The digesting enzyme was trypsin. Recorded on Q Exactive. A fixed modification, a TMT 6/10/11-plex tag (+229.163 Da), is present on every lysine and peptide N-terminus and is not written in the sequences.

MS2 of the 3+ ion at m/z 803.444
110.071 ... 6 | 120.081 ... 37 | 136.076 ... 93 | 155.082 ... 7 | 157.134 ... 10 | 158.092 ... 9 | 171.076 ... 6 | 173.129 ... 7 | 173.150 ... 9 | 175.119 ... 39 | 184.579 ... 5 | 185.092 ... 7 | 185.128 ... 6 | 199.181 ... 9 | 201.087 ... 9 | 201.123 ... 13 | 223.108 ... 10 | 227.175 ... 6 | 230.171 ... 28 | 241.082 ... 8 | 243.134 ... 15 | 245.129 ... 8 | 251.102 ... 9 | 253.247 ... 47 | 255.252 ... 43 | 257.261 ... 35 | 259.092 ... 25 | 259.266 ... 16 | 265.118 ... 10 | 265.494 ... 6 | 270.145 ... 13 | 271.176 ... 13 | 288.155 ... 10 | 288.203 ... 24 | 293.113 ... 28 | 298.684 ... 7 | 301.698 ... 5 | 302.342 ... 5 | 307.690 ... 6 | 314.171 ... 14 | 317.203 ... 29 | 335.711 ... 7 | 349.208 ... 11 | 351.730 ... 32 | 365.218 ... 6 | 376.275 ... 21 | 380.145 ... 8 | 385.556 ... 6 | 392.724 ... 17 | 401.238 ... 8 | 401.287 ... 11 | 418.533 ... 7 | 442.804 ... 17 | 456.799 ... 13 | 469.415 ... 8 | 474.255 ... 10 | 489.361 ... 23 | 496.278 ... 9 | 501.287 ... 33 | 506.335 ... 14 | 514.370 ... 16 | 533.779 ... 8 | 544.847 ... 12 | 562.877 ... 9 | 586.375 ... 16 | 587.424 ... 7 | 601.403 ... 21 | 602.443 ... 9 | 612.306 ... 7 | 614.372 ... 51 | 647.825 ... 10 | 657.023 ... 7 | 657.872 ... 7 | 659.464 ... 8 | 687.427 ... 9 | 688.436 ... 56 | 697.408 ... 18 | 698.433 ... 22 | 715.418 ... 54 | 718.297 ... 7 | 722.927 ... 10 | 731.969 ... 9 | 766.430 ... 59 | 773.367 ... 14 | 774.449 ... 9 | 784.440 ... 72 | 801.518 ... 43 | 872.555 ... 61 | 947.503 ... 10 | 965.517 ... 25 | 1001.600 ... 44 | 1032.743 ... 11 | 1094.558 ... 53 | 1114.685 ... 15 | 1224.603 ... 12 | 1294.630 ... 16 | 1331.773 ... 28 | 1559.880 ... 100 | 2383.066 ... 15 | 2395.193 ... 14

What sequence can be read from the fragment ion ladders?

The neutral mass of the precursor (m/z 803.444, 3+) is 2407.310 Da.

y ladder (C-terminus first), start = water + proton (19.018):
y1 175.119: +156.101 = R
y2 288.203: +113.084 = L/I
y3 401.287: +113.084 = L/I
y4 514.370: +113.083 = L/I
y5 601.403: +87.033 = S
y6 688.436: +87.033 = S
y7 801.518: +113.082 = L/I
y8 872.555: +71.037 = A
y9 1001.600: +129.045 = E
y10 1114.685: +113.085 = L/I
Remaining mass between the last y ion and MH+: 1293.63 = a gap, left open

With a proton (1.007) as the starting point, the b ladder from the N-terminus reads:
b1 317.203: +316.196 = S with the terminal +229.16
b3 501.287: +184.084 = a mass that would fit P + S
b4 614.372: +113.085 = L/I
b5 715.418: +101.046 = T
b7 965.517: +250.099 = a mass that would fit S + Y
b8 1094.558: +129.041 = E
b10 1294.630: +200.072 = a mass that would fit A + E, or C + P

Combined: S[gap 184.084]LT[gap 250.099]E[gap 200.072]LEALSSLLLR. These steps give only the mass of each gap. I and L are not distinguished.

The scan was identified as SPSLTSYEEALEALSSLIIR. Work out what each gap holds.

184.084: PS, 184.085 by calculation
250.099: SY, 250.095 by calculation
200.072: EA, 200.080 by calculation
Total: 2407.305 Da calculated, 2407.310 Da from the precursor.

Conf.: firm
Assigned peaks:
- Imm-Y, 136.08
- int(AL-CO), 157.13
- y1-NH3, 158.09
- int(SL-CO), 173.13
- y1, 175.12
- int(PS), 185.09
- int(AL), 185.13
- int(LI-CO), 199.18
- int(EA), 201.09
- int(SL), 201.12
- int(SY-CO), 223.11
- int(LI), 227.18
- tag ion, 230.17
- int(EE-H2O), 241.08
- int(LE), 243.13
- int(SY), 251.10
- int(EE), 259.09
- int(YE-CO), 265.12
- int(LSS-H2O), 270.15
- y2-NH3, 271.18
- int(LSS), 288.16
- y2, 288.20
- int(YE), 293.11
- int(EAL), 314.17
- b1, 317.20
- int(SYE), 380.15
- int(LSSL), 401.24
- y3, 401.29
- b3, 501.29
- y4, 514.37
- a4, 586.38
- y5, 601.40
- b4, 614.37
- a5, 687.43
- y6, 688.44
- b5-H2O, 697.41
- b5, 715.42
- b6-H2O, 784.44
- y7, 801.52
- y8, 872.56
- b7-H2O, 947.50
- b7, 965.52
- y9, 1001.60
- b8, 1094.56
- y10, 1114.69
- b10, 1294.63